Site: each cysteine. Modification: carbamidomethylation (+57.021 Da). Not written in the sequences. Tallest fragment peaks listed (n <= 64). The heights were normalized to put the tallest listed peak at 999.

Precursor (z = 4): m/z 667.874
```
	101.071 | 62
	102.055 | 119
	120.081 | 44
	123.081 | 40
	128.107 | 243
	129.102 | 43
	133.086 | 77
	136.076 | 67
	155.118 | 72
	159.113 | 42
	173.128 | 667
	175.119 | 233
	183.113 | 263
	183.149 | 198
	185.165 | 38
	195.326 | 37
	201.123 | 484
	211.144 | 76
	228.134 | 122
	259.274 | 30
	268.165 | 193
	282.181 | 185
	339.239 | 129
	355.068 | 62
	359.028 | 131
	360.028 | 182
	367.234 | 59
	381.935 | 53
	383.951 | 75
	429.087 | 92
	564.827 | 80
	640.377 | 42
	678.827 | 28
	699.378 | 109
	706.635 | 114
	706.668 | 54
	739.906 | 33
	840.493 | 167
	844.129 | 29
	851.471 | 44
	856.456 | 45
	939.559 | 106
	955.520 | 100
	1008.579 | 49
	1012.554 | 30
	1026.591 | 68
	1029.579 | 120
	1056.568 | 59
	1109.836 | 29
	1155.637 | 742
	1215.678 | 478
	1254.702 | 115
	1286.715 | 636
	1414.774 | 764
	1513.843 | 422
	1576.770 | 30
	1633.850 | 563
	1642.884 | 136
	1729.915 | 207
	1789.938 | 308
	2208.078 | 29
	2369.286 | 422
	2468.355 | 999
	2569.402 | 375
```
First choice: VTVIVRGDVSEVQASVTAGIENIRR
Certainty: 99%
PTMs: none; Molecular formula: C113H198N36O38; Intensity explained: 70%; From protein: Carboxysome shell protein CcmK1 (ccmK1, P72760); Location: 42-66; Measured neutral mass: 2667.467 Da
Peak assignments: 175.119 y(1), 1029.579 y(9), 564.827 y(10)²⁺, 1215.678 y(11), 1286.715 y(12), 1414.774 y(13), 1513.843 y(14), 1642.884 y(15), 1729.915 y(16), 2369.286 y(22), 2468.355 y(23), 2569.402 y(24), 201.123 b(2), 840.493 b(8), 939.559 b(9), 1026.591 b(10), 1155.637 b(11), 1254.702 b(12), 1012.554 y(9)-NH3, 699.378 y(13)-NH3²⁺, 856.456 y(16)-H2O²⁺, 183.113 b(2)-H2O, 282.181 b(3)-H2O, 1008.579 b(10)-H2O, 173.128 a(2), 228.134 int. VQ, 101.071 Imm-Q, 102.055 Imm-E

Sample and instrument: The analysed material came from Synechocystis sp. PCC 6803. Recorded for this sample: strain: PCC 6803 wild type; material: cells; genotype: wild type carrying rhamnose-inducible FLAG-tagged protein plasmid; medium: CD medium, high-density cultivation; time: 24 h after rhamnose induction; extract: anti-FLAG co-immunoprecipitation eluate. enzyme=trypsin. Data acquired on Q Exactive HF. The peak lists were processed by MaxQuant, which moves fragments of known charge to their 1+ m/z.